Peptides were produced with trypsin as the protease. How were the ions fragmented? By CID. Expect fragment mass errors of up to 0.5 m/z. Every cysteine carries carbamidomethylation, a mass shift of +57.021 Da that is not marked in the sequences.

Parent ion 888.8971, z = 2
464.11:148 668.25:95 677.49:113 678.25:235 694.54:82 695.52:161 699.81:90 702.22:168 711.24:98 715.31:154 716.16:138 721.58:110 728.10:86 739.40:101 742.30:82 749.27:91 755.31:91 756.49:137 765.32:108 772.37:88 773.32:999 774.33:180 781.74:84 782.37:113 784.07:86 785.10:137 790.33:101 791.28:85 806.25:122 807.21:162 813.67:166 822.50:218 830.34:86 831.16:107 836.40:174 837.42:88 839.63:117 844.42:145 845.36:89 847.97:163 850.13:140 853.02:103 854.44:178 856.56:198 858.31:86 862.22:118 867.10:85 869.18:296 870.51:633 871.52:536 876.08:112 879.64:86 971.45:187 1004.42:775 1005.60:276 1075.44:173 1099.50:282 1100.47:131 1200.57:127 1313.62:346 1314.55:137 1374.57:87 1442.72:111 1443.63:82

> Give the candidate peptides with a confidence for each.
1) DVSRDEAPTGATIESGGD, 0.99

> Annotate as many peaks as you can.
464.11 → y5
678.25 → y7
702.22 → b6
749.27 → y8
755.31 → b7-H2O
773.32 → b7
774.33 → b7 M+1
806.25 → y9
822.50 → b17^2 or y17-H2O^2
870.51 → b8
971.45 → b9
1004.42 → y11
1005.60 → y11 M+1
1075.44 → y12
1099.50 → b11
1100.47 → b11 M+1
1200.57 → b12
1313.62 → b13
1314.55 → b13 M+1
1442.72 → b14
1443.63 → b14 M+1

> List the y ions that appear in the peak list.
y5, y7, y8, y9, y11 and y12.

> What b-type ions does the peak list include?
b6, b7, b8, b9, b11, b12, b13 and b14.

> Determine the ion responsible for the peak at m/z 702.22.
m/z: 702.22 | Ion: b6 | Description: the first 6 residues (DVSRDE), charge 1+